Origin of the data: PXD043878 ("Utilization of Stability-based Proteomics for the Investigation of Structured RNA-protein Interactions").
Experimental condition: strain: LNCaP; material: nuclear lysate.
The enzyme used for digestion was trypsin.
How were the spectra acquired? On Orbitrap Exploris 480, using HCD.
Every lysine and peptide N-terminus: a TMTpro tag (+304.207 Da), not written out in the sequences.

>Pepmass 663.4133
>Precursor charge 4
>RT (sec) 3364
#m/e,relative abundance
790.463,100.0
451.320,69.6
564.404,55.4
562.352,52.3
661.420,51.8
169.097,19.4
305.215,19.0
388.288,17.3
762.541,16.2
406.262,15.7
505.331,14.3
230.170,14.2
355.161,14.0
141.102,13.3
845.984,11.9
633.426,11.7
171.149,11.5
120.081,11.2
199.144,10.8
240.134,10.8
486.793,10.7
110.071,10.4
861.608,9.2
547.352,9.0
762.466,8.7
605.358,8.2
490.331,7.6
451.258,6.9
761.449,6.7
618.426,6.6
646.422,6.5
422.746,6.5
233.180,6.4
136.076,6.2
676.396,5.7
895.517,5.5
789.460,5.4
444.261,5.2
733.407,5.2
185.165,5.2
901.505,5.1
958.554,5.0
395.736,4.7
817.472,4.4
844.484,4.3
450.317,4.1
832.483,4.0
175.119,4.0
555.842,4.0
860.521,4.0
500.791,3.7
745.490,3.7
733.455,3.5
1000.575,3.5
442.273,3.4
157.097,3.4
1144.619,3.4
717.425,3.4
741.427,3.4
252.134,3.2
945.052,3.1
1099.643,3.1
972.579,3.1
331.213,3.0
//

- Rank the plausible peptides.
  TVGVEPAADGKGVVVVIK
Assignment confidence: 99%

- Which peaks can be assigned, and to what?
  m/z 451.320: y1+
m/z 564.404: y2+
m/z 762.541: y4+
m/z 861.608: y5+
m/z 406.262: b1+
m/z 505.331: b2+
m/z 562.352: b3+
m/z 661.420: b4+
m/z 790.463: b5+
m/z 958.554: b7+
m/z 1144.619: b9+
m/z 817.472: b11++
m/z 845.984: b12++
m/z 895.517: b13++
m/z 945.052: b14++
m/z 633.426: a4+
m/z 762.466: a5+
m/z 141.102: int. PA-CO
m/z 157.097: int. VG
m/z 169.097: int. PA
m/z 171.149: int. VV-CO
m/z 199.144: int. VV
m/z 240.134: int. PAA
m/z 355.161: int. PAAD
m/z 490.331: int. GK
m/z 547.352: int. GKG
m/z 605.358: int. DGK
m/z 646.422: int. GKGV
m/z 676.396: int. ADGK
m/z 844.484: int. PAADGK
m/z 305.215: intact tag